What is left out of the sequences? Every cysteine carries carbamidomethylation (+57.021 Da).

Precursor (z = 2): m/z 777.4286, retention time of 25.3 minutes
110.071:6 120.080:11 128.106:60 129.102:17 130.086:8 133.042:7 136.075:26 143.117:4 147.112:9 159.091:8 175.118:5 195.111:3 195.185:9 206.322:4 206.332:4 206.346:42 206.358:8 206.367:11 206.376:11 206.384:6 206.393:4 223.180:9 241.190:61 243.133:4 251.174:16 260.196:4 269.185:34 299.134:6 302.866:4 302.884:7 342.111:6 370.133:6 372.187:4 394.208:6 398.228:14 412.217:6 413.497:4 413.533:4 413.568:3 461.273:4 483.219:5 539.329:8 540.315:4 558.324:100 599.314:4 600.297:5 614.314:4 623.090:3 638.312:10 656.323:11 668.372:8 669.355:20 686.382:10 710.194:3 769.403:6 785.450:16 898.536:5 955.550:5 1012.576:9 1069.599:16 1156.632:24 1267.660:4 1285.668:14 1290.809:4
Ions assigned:
* 147.112 = y1 +K
* 260.196 = y2 +L
* 461.273 = y5 +GGS
* 558.324 = y6 +P
* 686.382 = y7 +Q
* 785.450 = y8 +V
* 898.536 = y9 +L
* 955.550 = y10 +G
* 1012.576 = y11 +G
* 1069.599 = y12 +G
* 1156.632 = y13 +S
* 1285.668 = y14 +E
* 269.185 = b2 +(+42.01)-LL
* 398.228 = b3 +E
* 656.323 = b7
* 769.403 = b8 +L
* 129.102 = y1-H2O
* 130.086 = y1-NH3
* 540.315 = y6-H2O
* 668.372 = y7-H2O
* 669.355 = y7-NH3
* 1267.660 = y14-H2O
* 251.174 = b2-H2O
* 638.312 = b7-H2O
* 128.106 = a1
* 241.190 = a2
* 243.133 = int(LE)
* 299.134 = int(PGGS)
* 412.217 = int(PGGSL)
Best hit: (+42.01)-LLESGGGLVQPGGSLK (confidence 85%)
PTMs: acetylation on the N-terminus | Calculated mass: 1552.8461 Da | Backbone bonds with an ion: 12 of 15 | Precursor neutral mass: 1552.843 Da | Order not fixed by the main ion series: L1-L2, G12-S14

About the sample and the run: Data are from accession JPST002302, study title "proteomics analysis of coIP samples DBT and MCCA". In terms of species, the sample is from Mus musculus. Conditions of this sample: genotype: wild type; treatment: IgG control pull-down. Peptides were generated by digestion with trypsin. Measured on Q Exactive (HCD).